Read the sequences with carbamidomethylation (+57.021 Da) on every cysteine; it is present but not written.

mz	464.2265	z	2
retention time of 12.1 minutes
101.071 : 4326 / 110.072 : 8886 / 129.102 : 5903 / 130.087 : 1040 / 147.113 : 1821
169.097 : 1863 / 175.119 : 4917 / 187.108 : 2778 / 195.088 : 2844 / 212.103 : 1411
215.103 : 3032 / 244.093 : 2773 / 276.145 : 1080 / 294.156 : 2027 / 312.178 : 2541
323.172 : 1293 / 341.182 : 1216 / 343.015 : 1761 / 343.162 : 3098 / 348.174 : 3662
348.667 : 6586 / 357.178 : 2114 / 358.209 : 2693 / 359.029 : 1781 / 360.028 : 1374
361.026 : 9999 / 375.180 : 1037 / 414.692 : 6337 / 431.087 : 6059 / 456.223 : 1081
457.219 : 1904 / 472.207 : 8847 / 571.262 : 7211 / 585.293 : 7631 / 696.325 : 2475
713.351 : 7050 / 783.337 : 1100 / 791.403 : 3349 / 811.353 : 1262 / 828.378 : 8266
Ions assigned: 175.119 [y1], 312.178 [y2], 472.207 [y3], 585.293 [y4], 713.351 [y5], 357.178 [y5++], 828.378 [y6], 414.692 [y6++], 215.103 [b2], 343.162 [b3], 696.325 [y5-NH3], 348.667 [y5-NH3++], 811.353 [y6-NH3], 187.108 [a2], 244.093 [int DQ], 101.071 [immonium Q], 110.072 [immonium H]
Proposed peptide: VDQICHR
Confidence: 99%
Mods: only the fixed ones
Share of listed intensity explained: 57%
Cleavages seen: 6 of 6
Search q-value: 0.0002
Source protein: SUMO-activating enzyme subunit 1 (Sae1, Q9R1T2)
Taxon: Mus musculus
Observed mass: 926.438 Da
Order not fixed by the main ion series: none

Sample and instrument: Organism of origin: Mus musculus. Conditions of this sample: strain: immortalized brown preadipocytes; material: conditioned medium of differentiated brown adipocytes; medium: serum-free medium, 24 h; extract: 3-kDa concentrated secreted proteins, in-gel tryptic digest. Proteolysis was carried out with trypsin. Acquisition was done on Q Exactive.